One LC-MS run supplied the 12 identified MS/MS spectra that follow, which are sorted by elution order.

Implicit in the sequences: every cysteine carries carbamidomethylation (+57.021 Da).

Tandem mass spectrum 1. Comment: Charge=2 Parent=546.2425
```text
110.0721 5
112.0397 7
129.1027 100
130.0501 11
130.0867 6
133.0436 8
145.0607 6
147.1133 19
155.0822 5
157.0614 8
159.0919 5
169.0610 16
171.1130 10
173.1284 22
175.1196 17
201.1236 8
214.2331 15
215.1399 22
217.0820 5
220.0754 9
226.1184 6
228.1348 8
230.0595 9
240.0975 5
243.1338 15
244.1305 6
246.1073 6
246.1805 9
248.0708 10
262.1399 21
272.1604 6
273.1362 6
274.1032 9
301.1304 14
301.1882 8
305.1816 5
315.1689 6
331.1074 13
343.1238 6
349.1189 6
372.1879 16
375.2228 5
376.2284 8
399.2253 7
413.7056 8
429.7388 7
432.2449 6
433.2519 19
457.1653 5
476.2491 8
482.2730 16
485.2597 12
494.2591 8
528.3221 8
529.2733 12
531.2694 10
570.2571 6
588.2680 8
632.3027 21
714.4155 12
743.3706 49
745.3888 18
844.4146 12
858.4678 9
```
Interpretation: CSTPDVQER, good
Molecular formula: C42H70N14O18S | Precursor mass error: -0.8 ppm | Backbone bonds with an ion: 3 of 8 | Protein's organism: Danio rerio | Order not shown by the fragments: C1-S2, P4-E8
Peak assignments: a1 (133.0436), y1 (175.1196), a2 (220.0754), b2-H2O (230.0595), b2 (248.0708), b3-H2O (331.1074), b3 (349.1189), y6++ (372.1879), y7-H2O++ (413.7056), y6 (743.3706), y7 (844.4146)

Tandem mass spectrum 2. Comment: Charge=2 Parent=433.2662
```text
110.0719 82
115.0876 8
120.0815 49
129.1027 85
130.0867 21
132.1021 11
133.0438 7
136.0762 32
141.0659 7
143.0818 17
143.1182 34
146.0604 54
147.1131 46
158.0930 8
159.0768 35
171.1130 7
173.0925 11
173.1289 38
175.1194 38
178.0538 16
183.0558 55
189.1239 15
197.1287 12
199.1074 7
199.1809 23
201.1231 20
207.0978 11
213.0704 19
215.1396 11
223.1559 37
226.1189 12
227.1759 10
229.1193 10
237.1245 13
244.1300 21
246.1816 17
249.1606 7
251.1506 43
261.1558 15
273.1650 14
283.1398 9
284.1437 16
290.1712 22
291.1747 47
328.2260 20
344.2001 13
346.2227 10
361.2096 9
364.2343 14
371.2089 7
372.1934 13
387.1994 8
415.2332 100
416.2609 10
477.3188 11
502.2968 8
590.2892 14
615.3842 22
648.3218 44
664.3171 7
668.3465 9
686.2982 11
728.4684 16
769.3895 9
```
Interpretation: HLLIQNK, firm
Molecular formula: C39H68N12O10 | Precursor mass error: -0.3 ppm | Backbone bonds with an ion: 6 of 6 | Protein's organism: Danio rerio | Order not shown by the fragments: none
Peak assignments: imm. H (110.0719), y1-H2O (129.1027), y1-NH3 (130.0867), y1 (147.1131), a2 (223.1559), y2-NH3 (244.1300), b2 (251.1506), y2 (261.1558), b3-H2O (346.2227), b3 (364.2343), b4 (477.3188), y4 (502.2968), y5 (615.3842), y6 (728.4684)

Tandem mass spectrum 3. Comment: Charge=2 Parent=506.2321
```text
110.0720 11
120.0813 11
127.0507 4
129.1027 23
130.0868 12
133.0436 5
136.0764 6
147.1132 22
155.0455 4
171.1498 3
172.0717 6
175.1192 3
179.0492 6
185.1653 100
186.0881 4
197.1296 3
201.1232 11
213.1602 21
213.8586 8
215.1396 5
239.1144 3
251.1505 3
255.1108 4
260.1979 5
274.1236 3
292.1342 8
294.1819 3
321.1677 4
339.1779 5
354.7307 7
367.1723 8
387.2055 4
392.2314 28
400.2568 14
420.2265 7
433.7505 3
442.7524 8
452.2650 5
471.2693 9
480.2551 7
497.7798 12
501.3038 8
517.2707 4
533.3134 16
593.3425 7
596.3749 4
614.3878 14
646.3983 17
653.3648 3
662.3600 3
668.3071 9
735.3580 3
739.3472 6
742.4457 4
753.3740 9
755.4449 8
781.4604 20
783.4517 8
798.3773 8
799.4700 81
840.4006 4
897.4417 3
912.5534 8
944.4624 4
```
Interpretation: GNTADQMFK, good
Molecular formula: C42H66N12O15S | Precursor mass error: +0.5 ppm | Backbone bonds with an ion: 5 of 8 | Order not shown by the fragments: G1-N2, D5-M7
Peak assignments: imm. F (120.0813), y1-H2O (129.1027), y1-NH3 (130.0868), y1 (147.1132), b2-NH3 (155.0455), b2 (172.0717), b3-H2O (255.1108), y2 (294.1819), y5 (668.3071), y6 (739.3472), y7 (840.4006)
Likely also present: AGTHILCIK, charge 2, m/z 506.78; its peaks: y2 (260.1979), b4 (367.1723), y3 (420.2265), b5 (480.2551), y4 (533.3134), b6 (593.3425), y5 (646.3983), b7 (753.3740), y6 (783.4517)

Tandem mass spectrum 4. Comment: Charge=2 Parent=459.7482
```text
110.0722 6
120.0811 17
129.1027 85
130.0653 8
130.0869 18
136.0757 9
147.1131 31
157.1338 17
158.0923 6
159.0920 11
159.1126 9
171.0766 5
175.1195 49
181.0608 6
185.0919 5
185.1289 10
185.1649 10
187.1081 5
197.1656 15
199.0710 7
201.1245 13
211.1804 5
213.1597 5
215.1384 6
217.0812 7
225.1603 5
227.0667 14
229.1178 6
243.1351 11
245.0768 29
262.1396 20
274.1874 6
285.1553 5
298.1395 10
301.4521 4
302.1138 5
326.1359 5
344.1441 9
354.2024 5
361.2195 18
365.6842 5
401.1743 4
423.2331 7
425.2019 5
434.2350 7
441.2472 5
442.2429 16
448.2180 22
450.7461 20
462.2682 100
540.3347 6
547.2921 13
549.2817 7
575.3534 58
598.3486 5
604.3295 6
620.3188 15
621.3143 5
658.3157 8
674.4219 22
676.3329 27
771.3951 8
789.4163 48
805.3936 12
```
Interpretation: EDVITSVR, firm
Molecular formula: C38H67N11O15 | Precursor mass error: +0.0 ppm | Backbone bonds with an ion: 6 of 7 | Protein's organism: Danio rerio | Order not shown by the fragments: E1-D2
Peak assignments: y1-NH3 (158.0923), y1 (175.1195), a2 (217.0812), b2-H2O (227.0667), b2 (245.0768), y2 (274.1874), b3-H2O (326.1359), b3 (344.1441), y3 (361.2195), prec-H2O++ (450.7461), y4 (462.2682), y5 (575.3534), y6 (674.4219)

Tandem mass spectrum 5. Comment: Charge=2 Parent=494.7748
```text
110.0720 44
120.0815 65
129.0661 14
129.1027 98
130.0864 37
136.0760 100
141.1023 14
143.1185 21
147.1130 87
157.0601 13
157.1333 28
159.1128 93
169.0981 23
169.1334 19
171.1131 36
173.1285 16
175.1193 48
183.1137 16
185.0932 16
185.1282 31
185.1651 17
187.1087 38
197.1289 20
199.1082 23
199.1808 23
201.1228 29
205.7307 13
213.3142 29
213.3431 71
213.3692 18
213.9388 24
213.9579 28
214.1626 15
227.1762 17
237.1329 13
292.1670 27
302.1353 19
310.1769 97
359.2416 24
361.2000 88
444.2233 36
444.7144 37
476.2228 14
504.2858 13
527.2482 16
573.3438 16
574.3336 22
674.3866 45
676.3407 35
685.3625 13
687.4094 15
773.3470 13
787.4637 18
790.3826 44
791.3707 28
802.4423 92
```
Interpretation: SVDINTLAR, firm
Molecular formula: C41H73N13O15 | Precursor mass error: +0.1 ppm | Backbone bonds with an ion: 5 of 8 | Protein's organism: Danio rerio | Order not shown by the fragments: S1-V2, N5-T6, L7-A8
Peak assignments: a2 (159.1128), b2-H2O (169.0981), y1 (175.1193), b2 (187.1087), b3 (302.1353), y3 (359.2416), y5 (574.3336), y6 (687.4094), y7 (802.4423)

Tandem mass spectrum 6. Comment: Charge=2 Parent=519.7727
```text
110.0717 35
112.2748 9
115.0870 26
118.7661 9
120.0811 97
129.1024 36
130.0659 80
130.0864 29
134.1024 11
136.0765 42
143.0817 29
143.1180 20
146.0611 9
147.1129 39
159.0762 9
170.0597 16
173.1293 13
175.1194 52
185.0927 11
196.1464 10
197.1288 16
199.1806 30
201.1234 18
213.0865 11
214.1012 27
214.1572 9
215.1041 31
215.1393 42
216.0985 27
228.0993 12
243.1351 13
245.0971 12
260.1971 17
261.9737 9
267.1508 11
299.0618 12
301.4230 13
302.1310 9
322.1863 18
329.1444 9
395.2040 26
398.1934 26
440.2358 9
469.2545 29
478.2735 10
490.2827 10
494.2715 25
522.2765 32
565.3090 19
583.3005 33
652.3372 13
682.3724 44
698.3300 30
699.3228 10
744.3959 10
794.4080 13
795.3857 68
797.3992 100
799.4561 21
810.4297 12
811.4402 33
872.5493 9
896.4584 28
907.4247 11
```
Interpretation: AAVDNVFFR, firm
Molecular formula: C48H71N13O13 | Precursor mass error: +1.4 ppm | Backbone bonds with an ion: 6 of 8 | Protein's organism: Danio rerio | Order not shown by the fragments: N5-V6
Peak assignments: a2 (115.0870), imm. F (120.0811), b2 (143.0817), y1 (175.1194), a3 (214.1572), y2 (322.1863), int(VDN) (329.1444), y3 (469.2545), y5 (682.3724), y6 (797.3992), y7 (896.4584)

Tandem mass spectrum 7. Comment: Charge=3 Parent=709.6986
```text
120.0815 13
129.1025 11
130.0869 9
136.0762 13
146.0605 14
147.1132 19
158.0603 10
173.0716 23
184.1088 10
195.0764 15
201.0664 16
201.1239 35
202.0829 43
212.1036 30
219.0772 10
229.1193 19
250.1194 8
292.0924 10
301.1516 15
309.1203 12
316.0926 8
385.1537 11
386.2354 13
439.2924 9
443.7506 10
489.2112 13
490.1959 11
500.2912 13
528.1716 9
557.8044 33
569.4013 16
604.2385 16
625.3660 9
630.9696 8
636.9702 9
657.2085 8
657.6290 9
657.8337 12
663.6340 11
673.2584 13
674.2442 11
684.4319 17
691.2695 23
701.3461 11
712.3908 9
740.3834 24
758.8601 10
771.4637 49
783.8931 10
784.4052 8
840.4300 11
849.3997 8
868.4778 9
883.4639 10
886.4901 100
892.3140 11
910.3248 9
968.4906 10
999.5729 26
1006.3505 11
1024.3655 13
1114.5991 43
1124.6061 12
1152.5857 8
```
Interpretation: SNVFINDNVLQAAHDSGVVK, good
Molecular formula: C92H147N27O31 | Precursor mass error: -0.8 ppm | Backbone bonds with an ion: 7 of 19 | Protein's organism: Danio rerio | Order not shown by the fragments: S1-N2, N6-V9, L10-Q11, A12-V19
Peak assignments: imm. F (120.0815), y1-H2O (129.1025), y1-NH3 (130.0869), y1 (147.1132), b2 (202.0829), b3 (301.1516), y15++ (783.8931), y16++ (840.4300), y9 (883.4639), y11 (1124.6061)

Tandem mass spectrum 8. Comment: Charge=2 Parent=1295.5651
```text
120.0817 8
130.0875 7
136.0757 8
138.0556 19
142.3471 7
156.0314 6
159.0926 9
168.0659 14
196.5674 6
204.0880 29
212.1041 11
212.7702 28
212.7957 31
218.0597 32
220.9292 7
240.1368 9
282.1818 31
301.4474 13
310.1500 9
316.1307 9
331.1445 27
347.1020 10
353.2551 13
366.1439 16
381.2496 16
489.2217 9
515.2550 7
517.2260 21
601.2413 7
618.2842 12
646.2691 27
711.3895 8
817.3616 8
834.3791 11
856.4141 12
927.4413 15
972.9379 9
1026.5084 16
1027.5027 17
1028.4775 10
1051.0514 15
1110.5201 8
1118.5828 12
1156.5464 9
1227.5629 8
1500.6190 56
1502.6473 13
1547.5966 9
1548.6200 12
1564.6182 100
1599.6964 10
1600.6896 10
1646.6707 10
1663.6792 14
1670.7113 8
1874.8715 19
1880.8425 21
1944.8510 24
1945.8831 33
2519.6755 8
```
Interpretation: GCIWEPLAVPM[+15.9949]CYYSENHGYK, good
Molecular formula: C116H164N28O34S3 | Precursor mass error: +1.1 ppm | Backbone bonds with an ion: 8 of 20 | Protein's organism: Danio rerio | Order not shown by the fragments: G1-C2, P6-L7, P10-Y14, S15-K21
Peak assignments: y1-NH3 (130.0875), imm. Y (136.0757), imm. W (159.0926), b2 (218.0597), int(PLA) (282.1818), b3 (331.1445), int(PLAV) (381.2496), b4 (517.2260), b5 (646.2691), y7-NH3 (817.3616), y7 (834.3791), b7 (856.4141), b8 (927.4413), y16++ (972.9379), b9 (1026.5084), b9 isotope (1027.5027), y12-CH4SO (1500.6190), y12-NH3 (1547.5966), y12 (1564.6182), y13-CH4SO (1599.6964), y13-CH4SO isotope (1600.6896), y13-NH3 (1646.6707), y13 (1663.6792), y16 (1944.8510)

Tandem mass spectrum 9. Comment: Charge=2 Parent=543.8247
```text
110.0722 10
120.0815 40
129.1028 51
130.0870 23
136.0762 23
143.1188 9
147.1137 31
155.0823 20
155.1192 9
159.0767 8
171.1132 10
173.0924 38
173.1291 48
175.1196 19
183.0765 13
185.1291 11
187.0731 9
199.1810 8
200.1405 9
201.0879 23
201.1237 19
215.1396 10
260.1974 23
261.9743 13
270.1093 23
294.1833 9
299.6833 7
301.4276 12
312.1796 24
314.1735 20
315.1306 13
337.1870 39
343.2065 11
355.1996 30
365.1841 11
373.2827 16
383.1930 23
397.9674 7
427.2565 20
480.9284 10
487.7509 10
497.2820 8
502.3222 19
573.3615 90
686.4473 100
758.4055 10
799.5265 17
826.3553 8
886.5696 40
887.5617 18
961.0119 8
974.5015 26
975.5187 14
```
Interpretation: EASIIAELLK, firm
Molecular formula: C49H87N11O16 | Precursor mass error: +1.5 ppm | Backbone bonds with an ion: 8 of 9 | Protein's organism: Danio rerio | Order not shown by the fragments: E1-A2
Peak assignments: y1-H2O (129.1028), y1-NH3 (130.0870), y1 (147.1137), int(AS) (159.0767), a2 (173.0924), int(SI-CO) (173.1291), b2-H2O (183.0765), int(IA) (185.1291), b2 (201.0879), int(SI) (201.1237), y2 (260.1974), b3-H2O (270.1093), int(IAE) (314.1735), y3 (373.2827), b4-H2O (383.1930), int(IIAE) (427.2565), y4 (502.3222), y5 (573.3615), y6 (686.4473), y7 (799.5265), y8 (886.5696)

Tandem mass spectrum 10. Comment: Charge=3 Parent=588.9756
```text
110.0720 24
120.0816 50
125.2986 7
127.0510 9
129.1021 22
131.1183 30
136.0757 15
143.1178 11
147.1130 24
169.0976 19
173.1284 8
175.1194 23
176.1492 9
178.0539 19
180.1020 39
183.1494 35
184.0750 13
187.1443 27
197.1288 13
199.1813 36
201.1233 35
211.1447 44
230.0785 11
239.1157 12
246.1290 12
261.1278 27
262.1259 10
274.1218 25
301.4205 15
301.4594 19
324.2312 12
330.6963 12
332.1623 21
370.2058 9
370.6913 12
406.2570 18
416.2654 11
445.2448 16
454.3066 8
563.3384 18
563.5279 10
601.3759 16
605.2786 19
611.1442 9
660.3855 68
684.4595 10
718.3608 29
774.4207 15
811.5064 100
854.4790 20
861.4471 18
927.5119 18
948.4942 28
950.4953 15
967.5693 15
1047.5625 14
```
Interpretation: LCPAYLVSSNPFLQR, firm
Molecular formula: C80H125N21O22S | Precursor mass error: +1.2 ppm | Backbone bonds with an ion: 9 of 14 | Order not shown by the fragments: L1-C2, P3-Y5, L13-Q14
Peak assignments: imm. F (120.0816), imm. Y (136.0757), y1 (175.1194), a2 (246.1290), b2 (274.1218), y5++ (330.6963), int(PAY) (332.1623), y3 (416.2654), int(PAYL) (445.2448), y4 (563.3384), b5 (605.2786), y5 (660.3855), b6 (718.3608), y6 (774.4207), y8 (948.4942), y9 (1047.5625)

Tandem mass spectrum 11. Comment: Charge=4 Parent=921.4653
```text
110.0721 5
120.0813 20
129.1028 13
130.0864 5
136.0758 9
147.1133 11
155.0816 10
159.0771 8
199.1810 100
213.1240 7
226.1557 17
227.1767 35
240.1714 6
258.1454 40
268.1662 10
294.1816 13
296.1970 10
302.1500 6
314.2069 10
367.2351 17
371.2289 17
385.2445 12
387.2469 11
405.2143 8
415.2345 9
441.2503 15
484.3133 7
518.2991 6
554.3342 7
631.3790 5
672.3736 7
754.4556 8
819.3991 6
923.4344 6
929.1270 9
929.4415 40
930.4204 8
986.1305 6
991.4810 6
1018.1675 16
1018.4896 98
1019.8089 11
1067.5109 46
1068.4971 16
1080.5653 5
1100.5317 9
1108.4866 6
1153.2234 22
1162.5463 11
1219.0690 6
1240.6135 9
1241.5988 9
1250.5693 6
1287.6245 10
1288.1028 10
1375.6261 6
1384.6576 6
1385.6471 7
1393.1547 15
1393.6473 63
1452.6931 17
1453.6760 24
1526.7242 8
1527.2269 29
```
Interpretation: LISAVFPGIPDHLDAAVECPKPDCPNDTVIFFK, good
Molecular formula: C168H256N40O49S2 | Precursor mass error: +3.0 ppm | Backbone bonds with an ion: 14 of 32 | Protein's organism: Danio rerio | Order not shown by the fragments: P7-I9, P10-K21, P22-D23, P25-D27, T28-V29
Peak assignments: imm. H (110.0721), imm. F (120.0813), y1-H2O (129.1028), y1-NH3 (130.0864), y1 (147.1133), a2 (199.1810), b2 (227.1767), int(SAV) (258.1454), int(PGI) (268.1662), y2 (294.1816), b3-H2O (296.1970), int(FPG) (302.1500), b3 (314.2069), b4-H2O (367.2351), int(ISAV) (371.2289), b4 (385.2445), int(SAVF) (405.2143), int(AVFP) (415.2345), y3 (441.2503), b5 (484.3133), y4 (554.3342), b6 (631.3790), y6 (754.4556), y27+++ (1018.1675), y9 (1080.5653), y10 (1240.6135), y24-NH3++ (1384.6576), y24++ (1393.1547), y12 (1452.6931), y27++ (1526.7242)

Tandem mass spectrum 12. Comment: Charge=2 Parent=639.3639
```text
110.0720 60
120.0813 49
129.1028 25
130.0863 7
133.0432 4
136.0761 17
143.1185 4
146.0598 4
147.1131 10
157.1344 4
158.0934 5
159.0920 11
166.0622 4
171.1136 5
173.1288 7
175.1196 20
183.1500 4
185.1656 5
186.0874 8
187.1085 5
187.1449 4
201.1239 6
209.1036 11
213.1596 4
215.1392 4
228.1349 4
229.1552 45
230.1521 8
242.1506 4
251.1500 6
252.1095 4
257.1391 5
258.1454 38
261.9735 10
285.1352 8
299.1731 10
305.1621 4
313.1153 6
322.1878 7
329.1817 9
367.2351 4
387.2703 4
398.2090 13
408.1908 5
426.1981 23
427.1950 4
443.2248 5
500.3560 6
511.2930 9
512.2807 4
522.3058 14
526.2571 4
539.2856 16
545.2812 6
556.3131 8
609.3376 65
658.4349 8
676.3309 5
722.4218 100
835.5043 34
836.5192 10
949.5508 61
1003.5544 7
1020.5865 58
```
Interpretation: SGIANLISSIFR, firm
Molecular formula: C57H96N16O17 | Precursor mass error: -0.5 ppm | Backbone bonds with an ion: 8 of 11 | Protein's organism: Danio rerio | Order not shown by the fragments: S1-I3, S9-I10
Peak assignments: imm. F (120.0813), int(GI-CO) (143.1185), y1-NH3 (158.0934), int(GI) (171.1136), int(IS-CO) (173.1288), y1 (175.1196), int(AN) (186.0874), int(IS) (201.1239), int(NL) (228.1349), a3 (230.1521), int(GIA) (242.1506), b3 (258.1454), int(IAN) (299.1731), y2-NH3 (305.1621), y2 (322.1878), b4 (329.1817), b5-NH3 (426.1981), b5 (443.2248), y4 (522.3058), b6-NH3 (539.2856), b6 (556.3131), y5 (609.3376), y6 (722.4218), y7 (835.5043), y8 (949.5508), y9-NH3 (1003.5544), y9 (1020.5865)

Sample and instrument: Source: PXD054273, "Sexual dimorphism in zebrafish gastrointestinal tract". The specimen is from Danio rerio. Sample conditions: material: gastrointestinal tract. The enzyme used for digestion was trypsin. Instrument: Q Exactive HF, HCD.